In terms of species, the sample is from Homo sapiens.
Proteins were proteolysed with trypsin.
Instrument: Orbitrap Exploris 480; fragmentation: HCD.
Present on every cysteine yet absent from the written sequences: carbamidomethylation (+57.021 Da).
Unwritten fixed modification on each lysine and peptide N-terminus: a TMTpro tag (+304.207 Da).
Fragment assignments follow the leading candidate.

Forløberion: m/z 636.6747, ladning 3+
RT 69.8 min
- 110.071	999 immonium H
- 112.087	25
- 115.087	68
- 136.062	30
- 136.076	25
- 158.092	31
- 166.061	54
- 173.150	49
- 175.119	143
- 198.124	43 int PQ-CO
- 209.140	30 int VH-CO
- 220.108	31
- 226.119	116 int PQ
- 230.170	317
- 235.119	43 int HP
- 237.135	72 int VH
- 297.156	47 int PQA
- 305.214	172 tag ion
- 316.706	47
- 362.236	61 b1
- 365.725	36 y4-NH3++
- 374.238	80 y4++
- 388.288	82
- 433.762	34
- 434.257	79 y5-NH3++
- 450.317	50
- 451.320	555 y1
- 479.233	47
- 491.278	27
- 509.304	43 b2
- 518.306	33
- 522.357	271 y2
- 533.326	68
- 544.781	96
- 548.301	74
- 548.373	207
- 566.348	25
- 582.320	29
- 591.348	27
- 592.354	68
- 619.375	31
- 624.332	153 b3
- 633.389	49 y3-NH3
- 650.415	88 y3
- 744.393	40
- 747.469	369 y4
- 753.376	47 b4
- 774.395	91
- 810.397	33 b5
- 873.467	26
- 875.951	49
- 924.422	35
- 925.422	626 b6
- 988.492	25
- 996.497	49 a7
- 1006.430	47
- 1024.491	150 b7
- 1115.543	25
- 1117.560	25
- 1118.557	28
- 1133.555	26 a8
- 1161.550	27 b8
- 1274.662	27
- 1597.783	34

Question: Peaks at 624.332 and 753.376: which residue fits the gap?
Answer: Peak-to-peak difference 129.044; matches glutamate (E), residue mass 129.043.

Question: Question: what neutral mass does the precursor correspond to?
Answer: Take the m/z, subtract 1.00728, multiply what remains by 3, and you get 1907.002 Da.

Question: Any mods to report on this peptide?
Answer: No reportable modification.

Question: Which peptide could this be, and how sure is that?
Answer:
#1 GFDEGDVHPQAK (confidence 99%)